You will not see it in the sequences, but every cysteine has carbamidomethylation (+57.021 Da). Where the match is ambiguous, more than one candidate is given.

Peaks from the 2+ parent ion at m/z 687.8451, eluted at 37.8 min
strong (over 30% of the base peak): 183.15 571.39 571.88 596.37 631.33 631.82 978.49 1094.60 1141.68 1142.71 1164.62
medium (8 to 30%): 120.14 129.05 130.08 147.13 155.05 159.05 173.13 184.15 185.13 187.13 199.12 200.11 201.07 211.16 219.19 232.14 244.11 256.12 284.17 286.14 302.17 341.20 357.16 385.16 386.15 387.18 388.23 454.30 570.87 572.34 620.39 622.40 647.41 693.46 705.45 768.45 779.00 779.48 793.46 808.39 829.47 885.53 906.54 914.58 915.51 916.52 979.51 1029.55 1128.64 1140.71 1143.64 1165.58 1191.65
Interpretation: IPWGIDFAQDGR
How sure: almost certain
PTMs: none
Protein match: Glucose sorbosone dehydrogenase (Nmar_0371, A9A568)
Protein positions: 49-60
Marked peaks: y9 978.49, y11^2 631.33, y10 1164.62, a2 183.15, y9+i 979.51, y7 808.39, y6 693.46, y10+i 1165.58, W immonium 159.05, F immonium 120.14, y2 232.14, b2 211.16, b7 829.47, b4 454.30

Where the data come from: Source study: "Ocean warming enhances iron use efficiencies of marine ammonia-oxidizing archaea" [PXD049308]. Taxonomy: Nitrosopumilus maritimus SCM1. Conditions of this sample: strain: SCM1; material: whole cells; medium: trace metal clean medium with 1 mM ammonia. Digestion of the proteins employed trypsin. Spectrometer: Orbitrap Fusion. Low-resolution MS/MS; allow 0.5 m/z on fragment masses.